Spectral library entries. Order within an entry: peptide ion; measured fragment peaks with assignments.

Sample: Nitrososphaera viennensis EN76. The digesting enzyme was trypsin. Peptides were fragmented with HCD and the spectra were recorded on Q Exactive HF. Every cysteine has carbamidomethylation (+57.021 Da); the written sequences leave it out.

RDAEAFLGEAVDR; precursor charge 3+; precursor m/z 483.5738
mass 120.080, intensity 68, ion immonium F
mass 136.075, intensity 3
mass 138.091, intensity 10
mass 141.065, intensity 4
mass 143.117, intensity 5, ion int LG-CO
mass 145.097, intensity 2
mass 157.108, intensity 2, ion y1-H2O
mass 159.076, intensity 6, ion int DA-CO
mass 171.112, intensity 6, ion int LG
mass 175.118, intensity 28, ion y1
mass 187.070, intensity 11, ion int DA
mass 187.143, intensity 4
mass 215.137, intensity 3
mass 258.108, intensity 6, ion int GEA
mass 268.201, intensity 3
mass 273.118, intensity 5, ion y2-NH3
mass 286.140, intensity 3, ion int AVD
mass 290.145, intensity 10, ion y2
mass 343.172, intensity 3, ion b3
mass 345.663, intensity 3, ion b6^2+
mass 372.185, intensity 2, ion y3-NH3
mass 389.213, intensity 13, ion y3
mass 428.259, intensity 3
mass 460.249, intensity 32, ion y4
mass 472.214, intensity 18, ion b4
mass 515.256, intensity 11, ion a5
mass 541.342, intensity 5
mass 543.250, intensity 58, ion b5
mass 589.292, intensity 17, ion y5
mass 628.302, intensity 3, ion y6-H2O
mass 646.313, intensity 100, ion y6
mass 662.323, intensity 32, ion a6
mass 671.416, intensity 3
mass 690.318, intensity 94, ion b6
mass 751.380, intensity 2
mass 759.398, intensity 20, ion y7
mass 775.406, intensity 8, ion a7
mass 803.404, intensity 7, ion b7
mass 860.422, intensity 9, ion b8
mass 989.467, intensity 4, ion b9
Conf.: almost certain